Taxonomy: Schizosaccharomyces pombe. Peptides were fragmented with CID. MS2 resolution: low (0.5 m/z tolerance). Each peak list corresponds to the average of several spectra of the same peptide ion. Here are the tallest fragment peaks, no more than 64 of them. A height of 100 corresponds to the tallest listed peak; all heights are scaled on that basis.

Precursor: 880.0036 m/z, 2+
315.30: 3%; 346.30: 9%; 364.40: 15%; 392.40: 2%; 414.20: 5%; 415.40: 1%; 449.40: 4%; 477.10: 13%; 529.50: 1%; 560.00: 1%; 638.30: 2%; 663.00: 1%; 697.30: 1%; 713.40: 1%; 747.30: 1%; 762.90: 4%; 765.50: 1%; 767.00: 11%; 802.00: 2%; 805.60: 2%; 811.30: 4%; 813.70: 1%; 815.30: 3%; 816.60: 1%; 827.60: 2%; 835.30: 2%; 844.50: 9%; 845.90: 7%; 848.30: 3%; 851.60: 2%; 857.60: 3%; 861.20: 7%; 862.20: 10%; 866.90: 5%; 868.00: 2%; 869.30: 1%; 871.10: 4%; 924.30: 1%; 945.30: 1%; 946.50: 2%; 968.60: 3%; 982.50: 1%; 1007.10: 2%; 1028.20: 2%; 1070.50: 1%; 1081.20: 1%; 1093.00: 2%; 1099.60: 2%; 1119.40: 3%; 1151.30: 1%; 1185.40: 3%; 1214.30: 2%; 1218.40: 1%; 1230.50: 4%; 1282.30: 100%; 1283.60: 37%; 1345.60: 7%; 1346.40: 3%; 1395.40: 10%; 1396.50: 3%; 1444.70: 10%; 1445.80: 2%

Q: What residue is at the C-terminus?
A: Lysine, i.e. K.

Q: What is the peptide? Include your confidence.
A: LIHIPLEETAIDVPAK, 99%

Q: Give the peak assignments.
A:
414.20,y4
1185.40,y11
1282.30,y12
1395.40,y13
767.00,y14^2
364.40,b3
477.10,b4
1230.50,b11
1345.60,b12
1444.70,b13
346.30,b3-H2O
1099.60,b10-H2O
415.40,y4+i
1346.40,b12+i
1396.50,y13+i
1445.80,b13+i